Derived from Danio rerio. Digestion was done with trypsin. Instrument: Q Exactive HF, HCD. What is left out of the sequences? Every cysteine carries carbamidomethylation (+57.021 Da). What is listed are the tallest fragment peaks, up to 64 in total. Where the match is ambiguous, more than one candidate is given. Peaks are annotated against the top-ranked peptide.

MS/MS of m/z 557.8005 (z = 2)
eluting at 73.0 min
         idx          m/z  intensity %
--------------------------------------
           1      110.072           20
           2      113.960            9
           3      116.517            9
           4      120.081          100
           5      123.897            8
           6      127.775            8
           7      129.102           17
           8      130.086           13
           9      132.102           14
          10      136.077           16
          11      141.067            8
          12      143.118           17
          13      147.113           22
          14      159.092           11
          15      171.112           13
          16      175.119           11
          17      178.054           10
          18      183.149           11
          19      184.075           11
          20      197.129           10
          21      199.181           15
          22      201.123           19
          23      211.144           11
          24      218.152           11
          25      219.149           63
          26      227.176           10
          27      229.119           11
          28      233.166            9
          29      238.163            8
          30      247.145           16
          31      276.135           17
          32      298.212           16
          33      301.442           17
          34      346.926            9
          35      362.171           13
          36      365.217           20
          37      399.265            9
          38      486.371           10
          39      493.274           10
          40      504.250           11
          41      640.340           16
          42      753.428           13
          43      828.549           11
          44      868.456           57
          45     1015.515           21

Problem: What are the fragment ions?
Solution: {"Imm-F": 120.08, "y1-H2O": 129.10, "y1-NH3": 130.09, "y1": 147.11, "y2-NH3": 201.12, "y2": 218.15, "a2": 219.15, "int. DI": 229.12, "b2": 247.15, "int. FQ": 276.14, "b3": 362.17, "y3": 365.22, "y4": 493.27, "y5": 640.34, "y6": 753.43, "y7": 868.46, "y8": 1015.52}

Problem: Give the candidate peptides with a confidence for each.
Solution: VFDIFQFAK
Assignment confidence: very high
Other possibilities: none